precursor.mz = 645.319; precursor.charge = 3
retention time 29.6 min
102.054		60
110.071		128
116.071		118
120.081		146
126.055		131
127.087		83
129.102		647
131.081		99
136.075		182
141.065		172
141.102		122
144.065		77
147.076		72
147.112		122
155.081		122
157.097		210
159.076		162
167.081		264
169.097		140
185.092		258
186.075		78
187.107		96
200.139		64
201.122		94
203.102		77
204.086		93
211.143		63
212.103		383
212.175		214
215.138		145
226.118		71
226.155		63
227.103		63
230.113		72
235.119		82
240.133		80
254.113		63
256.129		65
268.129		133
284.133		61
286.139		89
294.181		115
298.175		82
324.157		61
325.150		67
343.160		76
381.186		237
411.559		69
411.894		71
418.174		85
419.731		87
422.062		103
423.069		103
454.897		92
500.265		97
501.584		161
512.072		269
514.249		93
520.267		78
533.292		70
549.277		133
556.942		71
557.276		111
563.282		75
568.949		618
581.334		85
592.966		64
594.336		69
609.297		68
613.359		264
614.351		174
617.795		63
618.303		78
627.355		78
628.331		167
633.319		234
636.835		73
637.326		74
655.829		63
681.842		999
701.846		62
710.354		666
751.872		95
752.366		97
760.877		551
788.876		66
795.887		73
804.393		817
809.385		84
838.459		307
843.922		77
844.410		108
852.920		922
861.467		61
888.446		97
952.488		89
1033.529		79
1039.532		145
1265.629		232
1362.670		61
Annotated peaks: 102.054 [E immonium]; 120.081 [F immonium]; 127.087 [int(GP-CO)]; 129.102 [y1-H2O]; 131.081 [a2]; 141.065 [b2-H2O]; 141.102 [int(AP-CO)]; 147.112 [y1]; 155.081 [int(GP)]; 157.097 [int(PS-CO)]; 159.076 [b2]; 167.081 [int(PS-H2O)]; 169.097 [int(AP)]; 185.092 [int(PS)]; 212.103 [b3-H2O]; 227.103 [int(PE)]; 230.113 [b3]; 256.129 [int(SAP)]; 268.129 [int(PST-H2O)]; 286.139 [int(PST)]; 294.181 [y2]; 324.157 [int(PPE)]; 343.160 [int(SAPS)]; 419.731 [y7^2]; 520.267 [y9^2]; 568.949 [y16^3]; 594.336 [y5]; 633.319 [y11^2]; 681.842 [y12^2]; 701.846 [y13-NH3^2]; 710.354 [y13^2]; 751.872 [y14-H2O^2]; 752.366 [y14-NH3^2]; 760.877 [y14^2]; 795.887 [y15-NH3^2]; 804.393 [y15^2]; 838.459 [y7]; 843.922 [y16-H2O^2]; 844.410 [y16-NH3^2]; 852.920 [y16^2]; 888.446 [y17^2]; 1039.532 [y9]; 1265.629 [y11]; 1362.670 [y12]
Candidate: ASAPSTGPPESNPFRSGFK
Estimated probability: 99%
Modifications: none | Chemical formula: C85H128N24O28 | Matched intensity: 64% | Backbone bonds with an ion: 12 of 18 | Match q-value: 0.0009 | Precursor neutral mass: 1932.935 Da

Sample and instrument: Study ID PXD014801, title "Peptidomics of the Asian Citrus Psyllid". In terms of species, the sample is from Diaphorina citri. Take into account that no protease digestion was applied to these peptides. Instrument: Orbitrap Fusion Lumos.